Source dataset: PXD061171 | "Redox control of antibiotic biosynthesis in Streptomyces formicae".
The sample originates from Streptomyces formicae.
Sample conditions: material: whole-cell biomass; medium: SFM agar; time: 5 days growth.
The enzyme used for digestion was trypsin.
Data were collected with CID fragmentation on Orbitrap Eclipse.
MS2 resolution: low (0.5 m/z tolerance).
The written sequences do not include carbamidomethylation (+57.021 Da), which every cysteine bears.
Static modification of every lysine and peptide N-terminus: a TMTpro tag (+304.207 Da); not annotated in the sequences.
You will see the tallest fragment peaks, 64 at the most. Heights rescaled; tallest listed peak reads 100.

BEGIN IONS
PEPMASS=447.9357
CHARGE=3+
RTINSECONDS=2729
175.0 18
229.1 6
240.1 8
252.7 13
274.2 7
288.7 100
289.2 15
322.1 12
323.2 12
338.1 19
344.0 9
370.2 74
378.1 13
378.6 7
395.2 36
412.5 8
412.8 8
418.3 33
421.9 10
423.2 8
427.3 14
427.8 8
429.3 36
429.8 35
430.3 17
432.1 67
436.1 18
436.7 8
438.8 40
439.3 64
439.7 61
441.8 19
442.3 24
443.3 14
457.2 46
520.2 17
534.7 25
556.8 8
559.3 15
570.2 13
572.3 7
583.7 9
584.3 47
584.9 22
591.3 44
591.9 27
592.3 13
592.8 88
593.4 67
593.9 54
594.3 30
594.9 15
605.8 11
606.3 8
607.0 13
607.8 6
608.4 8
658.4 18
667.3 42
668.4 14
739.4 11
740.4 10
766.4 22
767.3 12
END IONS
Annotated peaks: 175.0 y1; 229.1 y4²⁺; 288.7 b2²⁺; 457.2 y4; 520.2 b7²⁺; 559.3 b2-NH3; 570.2 y5; 584.3 b8²⁺; 658.4 b3-NH3; 667.3 y6; 668.4 y6 13C; 766.4 y7; 767.3 y7 13C
Peptide matches:
  RDVPLPGQR: almost certain, 99%
Modifications: only the fixed ones
Molecular formula: C52[13C]7H101N17[15N]2O16
Theoretical neutral mass: 1340.7849 Da
Mass error: +0.3 ppm
Intensity explained: 24%
Bond coverage: 6 of 8
Order not fixed by the main ion series: R1-D2, P6-G7